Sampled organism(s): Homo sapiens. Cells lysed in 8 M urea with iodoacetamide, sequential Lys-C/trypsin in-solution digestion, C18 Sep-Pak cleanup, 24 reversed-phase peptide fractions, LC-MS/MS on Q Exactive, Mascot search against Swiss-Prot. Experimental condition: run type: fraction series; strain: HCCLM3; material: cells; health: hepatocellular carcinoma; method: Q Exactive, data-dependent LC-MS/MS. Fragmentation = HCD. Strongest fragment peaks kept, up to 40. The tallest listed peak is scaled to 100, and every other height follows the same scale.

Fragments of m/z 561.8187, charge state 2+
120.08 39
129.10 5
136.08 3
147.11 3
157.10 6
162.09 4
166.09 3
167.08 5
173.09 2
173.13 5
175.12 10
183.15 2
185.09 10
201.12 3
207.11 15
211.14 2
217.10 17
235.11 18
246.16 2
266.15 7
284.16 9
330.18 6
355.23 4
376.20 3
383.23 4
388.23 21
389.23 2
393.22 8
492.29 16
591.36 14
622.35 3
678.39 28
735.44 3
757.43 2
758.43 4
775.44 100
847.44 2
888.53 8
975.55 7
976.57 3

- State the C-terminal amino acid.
  R = arginine.

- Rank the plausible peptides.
  FSLPSVVFAR, 99%

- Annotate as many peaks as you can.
  775.44 y7; 120.08 Imm-F; 678.39 y6; 388.23 y7²⁺; 235.11 b2; 217.10 b2-H2O; 492.29 y4; 207.11 a2; 591.36 y5; 185.09 int. PS; 175.12 y1; 284.16 int. PSV; 888.53 y8; 393.22 y3; 975.55 y9; 266.15 int. PSV-H2O; 157.10 int. PS-CO; 330.18 b3-H2O; 167.08 int. PS-H2O; 173.13 int. SL-CO; 383.23 int. PSVV; 201.12 int. SL; 376.20 y3-NH3; 757.43 y7-H2O; 246.16 y2; 183.15 int. LP-CO; 211.14 int. LP

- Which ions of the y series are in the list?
  y1, y2, y3, y4, y5, y6, y7, y8 and y9.

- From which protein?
  UDP-glucuronosyltransferase 1A7 (UGT1A7, Q9HAW7), residues 161 to 170; number of other genes with the same peptide: 2.

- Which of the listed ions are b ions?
  b2.

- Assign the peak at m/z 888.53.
  Peak m/z 888.53 -> y8: the last 8 residues (LPSVVFAR), charge 1+.